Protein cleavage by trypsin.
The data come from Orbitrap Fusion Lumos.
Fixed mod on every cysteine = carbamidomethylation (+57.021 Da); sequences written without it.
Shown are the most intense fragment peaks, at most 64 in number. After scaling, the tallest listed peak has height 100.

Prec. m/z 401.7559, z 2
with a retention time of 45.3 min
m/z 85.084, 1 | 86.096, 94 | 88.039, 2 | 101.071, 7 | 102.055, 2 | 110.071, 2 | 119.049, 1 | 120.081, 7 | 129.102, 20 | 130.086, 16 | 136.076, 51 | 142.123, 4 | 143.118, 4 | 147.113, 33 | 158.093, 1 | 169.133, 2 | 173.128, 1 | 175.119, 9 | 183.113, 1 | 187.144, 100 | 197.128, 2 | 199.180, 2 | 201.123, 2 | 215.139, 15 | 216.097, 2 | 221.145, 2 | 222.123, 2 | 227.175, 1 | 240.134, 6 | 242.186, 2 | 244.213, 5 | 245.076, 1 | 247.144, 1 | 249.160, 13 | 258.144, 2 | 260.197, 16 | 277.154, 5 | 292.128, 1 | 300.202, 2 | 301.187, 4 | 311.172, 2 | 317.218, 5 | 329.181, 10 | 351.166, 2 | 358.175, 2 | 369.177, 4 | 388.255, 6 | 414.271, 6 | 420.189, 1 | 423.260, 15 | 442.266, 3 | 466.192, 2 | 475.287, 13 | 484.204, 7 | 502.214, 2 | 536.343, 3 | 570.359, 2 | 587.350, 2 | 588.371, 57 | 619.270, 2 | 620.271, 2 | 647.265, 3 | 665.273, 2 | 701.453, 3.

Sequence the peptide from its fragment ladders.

Precursor at m/z 401.7559 and 2+, hence neutral mass 801.497 Da.

y fragments, read from the C-terminus, starting with one water and one proton (19.018):
y1 147.113: +128.095 = K
y2 260.197: +113.084 = L/I
y3 317.218: +57.021 = G
y4 388.255: +71.037 = A
y5 475.287: +87.032 = S
y6 588.371: +113.084 = L/I
y7 701.453: +113.082 = L/I
Mass difference, last y ion to MH+: 101.05 = T

Calculated mass 801.496 Da; matched peptide TILSAGIK. The steps do not tell L from I, so the letters chosen there are not shown by the ladders.

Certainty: 99%
Peak annotations:
mz,ion
147.113,y1+
260.197,y2+
317.218,y3+
388.255,y4+
475.287,y5+
588.371,y6+
701.453,y7+
215.139,b2+
129.102,y1-H2O+
130.086,y1-NH3+
242.186,y2-H2O+
570.359,y6-H2O+
197.128,b2-H2O+
187.144,a2+
173.128,internal LS-CO
183.113,internal LS-H2O
199.180,internal IL-CO
201.123,internal LS
216.097,internal SAG
227.175,internal IL
329.181,internal LSAG
86.096,L/I immonium
Probable second peptide in the scan: EKEDYIYLK [z=3] - b2+ 258.144, y3+ 423.260, b4+ 502.214, y4+ 536.343, b5+ 665.273